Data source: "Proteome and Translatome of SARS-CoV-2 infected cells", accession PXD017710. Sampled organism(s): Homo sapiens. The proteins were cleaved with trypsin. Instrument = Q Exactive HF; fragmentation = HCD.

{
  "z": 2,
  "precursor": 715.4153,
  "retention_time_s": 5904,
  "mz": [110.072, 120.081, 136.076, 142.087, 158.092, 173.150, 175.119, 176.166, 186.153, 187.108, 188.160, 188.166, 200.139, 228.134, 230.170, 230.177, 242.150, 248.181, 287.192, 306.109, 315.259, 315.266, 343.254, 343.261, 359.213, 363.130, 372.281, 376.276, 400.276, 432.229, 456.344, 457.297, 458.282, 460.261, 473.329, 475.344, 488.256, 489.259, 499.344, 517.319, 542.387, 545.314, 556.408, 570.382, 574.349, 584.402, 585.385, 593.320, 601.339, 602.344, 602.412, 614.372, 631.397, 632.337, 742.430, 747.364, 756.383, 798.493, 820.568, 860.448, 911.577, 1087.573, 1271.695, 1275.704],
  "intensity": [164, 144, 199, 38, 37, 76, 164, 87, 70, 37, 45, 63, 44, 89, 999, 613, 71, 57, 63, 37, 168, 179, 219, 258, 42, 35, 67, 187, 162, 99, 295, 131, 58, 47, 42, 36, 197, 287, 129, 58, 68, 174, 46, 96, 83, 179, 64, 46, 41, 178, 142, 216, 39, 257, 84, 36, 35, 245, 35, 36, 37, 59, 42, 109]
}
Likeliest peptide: (+229.16)-INLIDLAGSER (0.99)
Chemical formula: C59[13C]4H109N16[15N]O20 | Precursor mass error: +1.5 ppm | Bonds covered: 7 of 10 | From protein: Kinesin-like protein KIF14 (KIF14, Q15058) | Precursor neutral mass: 1428.816 Da | Order taken from the database: A7-E10
Peak assignments: 230.170 intact tag, 632.337 y(6), 798.493 b(5), 343.254 b(1), 315.259 a(1), 175.119 y(1), 457.297 b(2), 570.382 b(3), 542.387 a(3), 1087.573 y(10), 911.577 b(6), 158.092 y(1)-NH3, 860.448 y(8), 747.364 y(7)